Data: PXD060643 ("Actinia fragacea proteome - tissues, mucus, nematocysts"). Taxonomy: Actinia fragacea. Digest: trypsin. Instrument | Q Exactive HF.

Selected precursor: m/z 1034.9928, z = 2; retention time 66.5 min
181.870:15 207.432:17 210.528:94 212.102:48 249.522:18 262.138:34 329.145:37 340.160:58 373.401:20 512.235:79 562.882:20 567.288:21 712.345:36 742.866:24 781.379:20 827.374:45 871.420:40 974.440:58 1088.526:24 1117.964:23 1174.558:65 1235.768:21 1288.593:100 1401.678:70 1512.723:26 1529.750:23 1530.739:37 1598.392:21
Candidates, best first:
1. VDNPNQINSLFDSISYDK (0.99)
Mods: none
Molecular formula: C90H137N23O33
Calculated monoisotopic mass: 2067.9749 Da
Share of listed intensity explained: 66%
Bond coverage: 10 of 17
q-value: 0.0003
Observed mass: 2067.971 Da
Residues the ladder does not order: V1-N3, P4-N5, S9-L10, S13-I14, S15-Y16, D17-K18
Fragment assignments: int NP (212.102), y2 (262.138), b3 (329.145), int PNQ (340.160), y4 (512.235), int PNQIN (567.288), y6 (712.345), b7 (781.379), y7 (827.374), y8 (974.440), y10 (1174.558), y11 (1288.593), y12 (1401.678), y13-17 (1512.723), y13 (1529.750)